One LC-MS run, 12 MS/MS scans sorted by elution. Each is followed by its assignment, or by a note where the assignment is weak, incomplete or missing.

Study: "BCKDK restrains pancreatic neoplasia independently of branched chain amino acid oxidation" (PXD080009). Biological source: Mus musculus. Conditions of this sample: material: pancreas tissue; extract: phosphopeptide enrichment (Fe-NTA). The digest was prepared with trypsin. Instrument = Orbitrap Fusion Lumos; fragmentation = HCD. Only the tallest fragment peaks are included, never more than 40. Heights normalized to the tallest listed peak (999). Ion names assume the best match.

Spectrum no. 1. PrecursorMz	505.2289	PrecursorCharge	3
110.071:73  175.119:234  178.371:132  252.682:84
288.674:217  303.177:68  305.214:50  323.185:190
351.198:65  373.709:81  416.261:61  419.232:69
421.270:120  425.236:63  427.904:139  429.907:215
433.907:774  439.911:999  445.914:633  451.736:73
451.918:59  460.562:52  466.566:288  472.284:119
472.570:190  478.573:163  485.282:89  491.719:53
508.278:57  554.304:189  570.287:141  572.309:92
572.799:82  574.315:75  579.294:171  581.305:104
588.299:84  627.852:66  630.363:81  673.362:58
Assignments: y_1+ 175.119; b_2++ 288.674; y_2+ 303.177; tag ion 305.214; b_3-H3PO4++ 323.185; b_4-H3PO4++ 373.709; y_3+ 416.261; precursor-H3PO4+++ 472.570; y_4-H3PO4+ 485.282; y_5-H3PO4+ 572.309; y_6-H3PO4+ 673.362
Sequences that fit: {"[+304.2071]-RDS[+79.9663]TSS[+79.9663]LQR": "85%", "[+304.2071]-RDS[+79.9663]TS[+79.9663]SLQR": "10%"}
Positional isomers that this scan does not fully resolve.

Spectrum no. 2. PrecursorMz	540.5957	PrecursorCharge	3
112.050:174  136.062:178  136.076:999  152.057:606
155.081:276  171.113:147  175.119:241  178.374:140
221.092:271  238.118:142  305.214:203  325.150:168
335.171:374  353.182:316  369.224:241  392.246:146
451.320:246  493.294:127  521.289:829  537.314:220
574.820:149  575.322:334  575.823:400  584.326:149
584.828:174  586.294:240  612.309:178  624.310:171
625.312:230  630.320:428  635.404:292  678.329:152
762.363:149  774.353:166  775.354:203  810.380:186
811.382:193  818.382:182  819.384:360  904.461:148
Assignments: y_1+ 175.119; tag ion 305.214; y_3+ 369.224; b_1+ 392.246; a_2+ 493.294; b_2+ 521.289; y_5+ 537.314; y_10-H3PO4+ 904.461
Sequences that fit: {"[+304.2071]-SEPPGSGS[+79.9663]PAPPR": "80%", "[+304.2071]-SEPPGS[+79.9663]GSPAPPR": "20%"}
Positional isomers that this scan does not fully resolve.

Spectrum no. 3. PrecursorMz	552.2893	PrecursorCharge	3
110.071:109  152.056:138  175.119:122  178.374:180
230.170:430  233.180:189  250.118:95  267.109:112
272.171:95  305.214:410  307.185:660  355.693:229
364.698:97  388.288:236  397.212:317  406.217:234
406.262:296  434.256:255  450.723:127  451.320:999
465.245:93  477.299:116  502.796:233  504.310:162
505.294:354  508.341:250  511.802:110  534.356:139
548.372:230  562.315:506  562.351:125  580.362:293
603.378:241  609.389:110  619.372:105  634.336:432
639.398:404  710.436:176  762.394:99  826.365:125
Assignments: tag ion 305.214; b_1+ 406.262; y_1+ 451.320; y_2-H2O+ 534.356; b_3-H3PO4+ 562.315; y_3+ 639.398; y_4+ 710.436; b_5-H2O+ 826.365
Sequences that fit: {"[+304.2071]-TSS[+79.9663]PSTASTK[+304.2071]": "75%", "[+304.2071]-TS[+79.9663]SPSTASTK[+304.2071]": "25%"}
Positional isomers that this scan does not fully resolve.

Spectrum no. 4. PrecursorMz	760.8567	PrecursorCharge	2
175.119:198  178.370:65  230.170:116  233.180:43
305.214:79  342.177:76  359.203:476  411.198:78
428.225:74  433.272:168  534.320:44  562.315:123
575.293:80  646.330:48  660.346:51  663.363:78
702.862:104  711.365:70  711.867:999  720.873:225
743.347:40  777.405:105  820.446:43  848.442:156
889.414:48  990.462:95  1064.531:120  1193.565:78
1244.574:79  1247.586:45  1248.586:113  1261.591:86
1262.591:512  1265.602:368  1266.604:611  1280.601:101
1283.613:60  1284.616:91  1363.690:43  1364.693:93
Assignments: y_1+ 175.119; tag ion 305.214; y_3-NH3+ 342.177; y_3+ 359.203; y_4-H3PO4+ 428.225; b_1+ 433.272; b_2+ 534.320; y_5-H3PO4+ 575.293; b_3-NH3+ 646.330; b_3+ 663.363; precursor-H3PO4++ 711.867; b_4+ 777.405; a_5+ 820.446; b_5+ 848.442; y_8-H3PO4+ 889.414; y_9-H3PO4+ 990.462; b_7-H3PO4+ 1064.531
Sequences that fit: {"[+304.2071]-QTENAFS[+79.9663]PSR": "99%"}

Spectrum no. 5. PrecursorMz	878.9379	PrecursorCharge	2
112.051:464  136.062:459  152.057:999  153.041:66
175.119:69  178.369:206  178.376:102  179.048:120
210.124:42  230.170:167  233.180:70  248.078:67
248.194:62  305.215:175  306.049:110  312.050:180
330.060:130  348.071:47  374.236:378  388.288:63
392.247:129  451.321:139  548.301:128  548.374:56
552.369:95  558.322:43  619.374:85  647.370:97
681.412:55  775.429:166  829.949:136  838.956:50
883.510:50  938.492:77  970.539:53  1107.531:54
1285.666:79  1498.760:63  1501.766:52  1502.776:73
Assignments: tag ion 305.215; y_1+ 451.321; y_2+ 552.369; b_3-H3PO4+ 558.322; y_3+ 681.412; precursor-H3PO4++ 829.949; y_5+ 883.510; y_6+ 970.539; b_8-H3PO4+ 1107.531; y_9+ 1285.666
Sequences that fit: {"[+304.2071]-S[+79.9663]PSMSTTETK[+304.2071]": "80%", "[+304.2071]-SPS[+79.9663]MSTTETK[+304.2071]": "5%"}
Positional isomers that this scan does not fully resolve.

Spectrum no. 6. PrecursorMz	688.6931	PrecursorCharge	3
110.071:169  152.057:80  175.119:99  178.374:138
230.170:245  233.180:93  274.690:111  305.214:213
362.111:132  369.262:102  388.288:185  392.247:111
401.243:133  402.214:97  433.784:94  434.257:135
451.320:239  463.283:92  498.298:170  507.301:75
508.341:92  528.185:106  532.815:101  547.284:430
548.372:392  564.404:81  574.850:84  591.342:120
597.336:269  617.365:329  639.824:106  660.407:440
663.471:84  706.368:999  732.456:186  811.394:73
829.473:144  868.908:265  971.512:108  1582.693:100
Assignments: y_2++ 274.690; tag ion 305.214; int(PPS[+79.9663]) 362.111; b_1+ 392.247; y_5-H3PO4++ 401.243; y_1+ 451.320; b_2+ 463.283; y_7-H3PO4++ 498.298; y_7++ 547.284; y_2+ 548.372; b_3+ 591.342; b_4+ 706.368; y_4+ 732.456; b_7+ 971.512
Sequences that fit: {"[+304.2071]-SAQDPPAPPS[+79.9663]PSPK[+304.2071]": "98%"}

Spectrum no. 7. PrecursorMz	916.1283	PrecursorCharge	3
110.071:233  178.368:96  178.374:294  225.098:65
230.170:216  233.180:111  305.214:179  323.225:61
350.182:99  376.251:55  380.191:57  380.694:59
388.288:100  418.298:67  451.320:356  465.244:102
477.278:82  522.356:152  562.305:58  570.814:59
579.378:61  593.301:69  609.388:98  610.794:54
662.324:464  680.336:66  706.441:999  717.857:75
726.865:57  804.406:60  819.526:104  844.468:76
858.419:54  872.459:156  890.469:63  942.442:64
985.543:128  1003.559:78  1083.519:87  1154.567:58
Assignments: H immonium 110.071; int(HS) 225.098; tag ion 305.214; y_1+ 451.320; b_1+ 465.244; y_2+ 522.356; b_2+ 593.301; y_3+ 609.388; b_7++ 610.794; b_3-H3PO4+ 662.324; y_4+ 706.441; y_5+ 819.526; b_14-H3PO4++ 858.419; b_5-H3PO4+ 872.459; b_6-H3PO4+ 985.543; b_6+ 1083.519
Sequences that fit: {"[+304.2071]-C[+57.0215]QS[+79.9663]PILHSSSSASSNIPSAK[+304.2071]": "95%"}

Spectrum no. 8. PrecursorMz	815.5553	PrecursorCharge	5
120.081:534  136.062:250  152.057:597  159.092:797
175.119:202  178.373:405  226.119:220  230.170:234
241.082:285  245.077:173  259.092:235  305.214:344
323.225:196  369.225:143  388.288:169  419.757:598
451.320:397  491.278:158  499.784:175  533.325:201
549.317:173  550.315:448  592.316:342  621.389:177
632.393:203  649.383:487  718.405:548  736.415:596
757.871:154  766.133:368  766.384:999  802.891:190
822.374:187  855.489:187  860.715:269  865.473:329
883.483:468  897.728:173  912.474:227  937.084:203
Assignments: F immonium 120.081; W immonium 159.092; y_1+ 175.119; int(DE) 245.077; tag ion 305.214; y_5++ 419.757; b_3+ 550.315; y_8++ 592.316; a_4+ 621.389; b_4+ 649.383; b_5-H2O+ 718.405; b_5+ 736.415; a_6+ 855.489; b_6-H2O+ 865.473; b_6+ 883.483
Sequences that fit: {"[+304.2071]-STGVSFWTQDS[+79.9663]DENEQERQS[+79.9663]DTEDGSSK[+304.2071]R": "25%", "[+304.2071]-STGVSFWT[+79.9663]QDS[+79.9663]DENEQERQSDTEDGSSK[+304.2071]R": "25%", "[+304.2071]-STGVSFWT[+79.9663]QDSDENEQERQS[+79.9663]DTEDGSSK[+304.2071]R": "20%"}
Positional isomers that this scan does not fully resolve.

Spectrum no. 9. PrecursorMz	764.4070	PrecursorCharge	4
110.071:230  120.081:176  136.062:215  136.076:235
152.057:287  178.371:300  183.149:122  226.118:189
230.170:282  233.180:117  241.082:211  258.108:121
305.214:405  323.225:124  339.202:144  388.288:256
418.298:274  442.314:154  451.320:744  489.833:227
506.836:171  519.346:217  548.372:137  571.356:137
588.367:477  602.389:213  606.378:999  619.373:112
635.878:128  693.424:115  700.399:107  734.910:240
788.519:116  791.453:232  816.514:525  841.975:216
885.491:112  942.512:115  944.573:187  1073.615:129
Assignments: int(QE) 258.108; tag ion 305.214; int(PLQ) 339.202; b_1+ 418.298; y_2++ 442.314; y_1+ 451.320; y_3++ 506.836; b_2+ 519.346; y_4++ 571.356; b_3-H2O+ 588.367; b_3+ 606.378; y_5++ 635.878; y_6++ 700.399; y_7-H3PO4++ 734.910; a_5+ 788.519; y_8-H3PO4++ 791.453; b_5+ 816.514; y_9-H3PO4++ 841.975; y_10-H3PO4++ 885.491; y_11-H3PO4++ 942.512; b_6+ 944.573; b_7+ 1073.615
Sequences that fit: {"[+304.2071]-LTSPLQENSTLS[+79.9663]EEEEK[+304.2071]K[+304.2071]": "98%"}

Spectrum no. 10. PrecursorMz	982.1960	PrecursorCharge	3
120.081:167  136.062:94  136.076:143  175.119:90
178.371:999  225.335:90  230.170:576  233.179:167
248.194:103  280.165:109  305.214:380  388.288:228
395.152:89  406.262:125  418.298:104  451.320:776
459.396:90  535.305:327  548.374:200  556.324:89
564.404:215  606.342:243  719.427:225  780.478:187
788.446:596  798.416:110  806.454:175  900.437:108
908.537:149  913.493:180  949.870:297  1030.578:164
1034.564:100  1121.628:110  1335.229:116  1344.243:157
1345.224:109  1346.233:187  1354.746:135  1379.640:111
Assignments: Y immonium 136.076; tag ion 305.214; b_1+ 406.262; y_1+ 451.320; b_2+ 535.305; y_2+ 564.404; b_3+ 606.342; b_4+ 719.427; y_4+ 780.478; b_5-H2O+ 788.446; b_5+ 806.454; y_5+ 908.537; b_11-H3PO4++ 913.493
Sequences that fit: {"[+304.2071]-TEALSPYS[+79.9663]K[+304.2071]EEIQSEIK[+304.2071]": "65%", "[+304.2071]-TEALS[+79.9663]PYSK[+304.2071]EEIQSEIK[+304.2071]": "35%"}
Positional isomers that this scan does not fully resolve.

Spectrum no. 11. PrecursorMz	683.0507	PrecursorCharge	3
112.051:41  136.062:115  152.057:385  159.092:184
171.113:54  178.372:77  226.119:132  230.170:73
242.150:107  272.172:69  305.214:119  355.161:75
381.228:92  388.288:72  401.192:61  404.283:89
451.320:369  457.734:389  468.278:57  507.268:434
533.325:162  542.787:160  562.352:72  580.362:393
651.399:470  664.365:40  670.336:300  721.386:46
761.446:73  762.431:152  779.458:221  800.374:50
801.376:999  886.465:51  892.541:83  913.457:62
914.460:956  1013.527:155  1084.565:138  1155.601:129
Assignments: int(VA) 171.113; int(IQ) 242.150; tag ion 305.214; y_4-H2O++ 381.228; y_1+ 451.320; b_1+ 468.278; y_2-H2O+ 562.352; y_2+ 580.362; y_3+ 651.399; b_3+ 670.336; y_4-H2O+ 761.446; y_4-NH3+ 762.431; y_4+ 779.458; b_4+ 801.376; a_5+ 886.465; y_5+ 892.541; b_5+ 914.460; b_6+ 1013.527; b_7+ 1084.565; b_8+ 1155.601
Sequences that fit: {"[+304.2071]-YSDMIVAAIQAEK[+304.2071]": "99%"}

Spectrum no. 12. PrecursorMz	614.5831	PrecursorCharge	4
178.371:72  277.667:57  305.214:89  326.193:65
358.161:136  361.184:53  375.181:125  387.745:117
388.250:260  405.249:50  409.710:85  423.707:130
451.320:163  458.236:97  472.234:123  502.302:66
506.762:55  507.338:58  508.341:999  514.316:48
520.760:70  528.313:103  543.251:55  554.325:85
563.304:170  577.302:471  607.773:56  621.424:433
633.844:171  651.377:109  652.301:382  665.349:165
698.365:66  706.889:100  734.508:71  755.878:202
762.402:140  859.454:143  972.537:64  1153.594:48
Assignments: tag ion 305.214; int(LED) 358.161; int(PPPI) 405.249; y_1+ 451.320; a_1+ 458.236; int(PPPPI) 502.302; y_2+ 508.341; y_3+ 621.424; b_3-H3PO4+ 652.301; int(PPILED) 665.349; y_4+ 734.508; b_8-H3PO4+ 1153.594
Sequences that fit: {"[+304.2071]-T[+79.9663]PS[+79.9663]PPPPILEDIILGK[+304.2071]": "90%"}